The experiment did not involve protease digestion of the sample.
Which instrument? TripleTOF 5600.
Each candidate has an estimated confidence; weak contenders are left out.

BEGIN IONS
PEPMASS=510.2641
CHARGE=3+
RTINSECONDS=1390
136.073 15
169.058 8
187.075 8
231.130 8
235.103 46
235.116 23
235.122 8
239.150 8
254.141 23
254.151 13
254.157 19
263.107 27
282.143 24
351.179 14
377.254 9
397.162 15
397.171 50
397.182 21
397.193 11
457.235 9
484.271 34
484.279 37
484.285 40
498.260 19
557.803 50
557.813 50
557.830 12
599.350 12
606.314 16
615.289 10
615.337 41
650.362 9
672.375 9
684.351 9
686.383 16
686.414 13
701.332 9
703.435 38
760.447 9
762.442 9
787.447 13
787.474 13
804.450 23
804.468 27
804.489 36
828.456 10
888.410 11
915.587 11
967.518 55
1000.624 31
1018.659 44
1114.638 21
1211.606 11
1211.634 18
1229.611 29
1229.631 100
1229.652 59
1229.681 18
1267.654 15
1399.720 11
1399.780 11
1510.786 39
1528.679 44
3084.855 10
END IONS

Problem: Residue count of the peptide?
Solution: The peptide is 13 residues long.

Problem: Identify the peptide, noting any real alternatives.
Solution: {"EGIDFYTSITRAR": "99%"}

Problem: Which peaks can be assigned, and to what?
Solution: 136.073 is immonium Y, 169.058 is b2-H2O, 187.075 is b2, 282.143 is b3-H2O, 397.171 is b4-H2O, 484.271 is y8 2+, 557.803 is y9 2+, 599.350 is y5-NH3, 606.314 is y10-H2O 2+, 615.337 is y10 2+, 686.383 is y6-NH3, 703.435 is y6, 787.447 is y7-NH3, 804.468 is y7, 967.518 is y8, 1114.638 is y9, 1211.606 is y10-H2O, 1229.631 is y10, 1399.720 is y12

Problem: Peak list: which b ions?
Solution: b2.

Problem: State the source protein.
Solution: Heat shock 70 kDa protein 1-like (HSPA1L, P34931), residues 291 to 303 (other genes whose proteins hold it: 2).

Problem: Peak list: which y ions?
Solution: y6, y7, y8, y9, y10 and y12.

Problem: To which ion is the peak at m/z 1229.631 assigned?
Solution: The peak at m/z 1229.631 comes from y10, that is, the last 10 residues (DFYTSITRAR), charge 1+.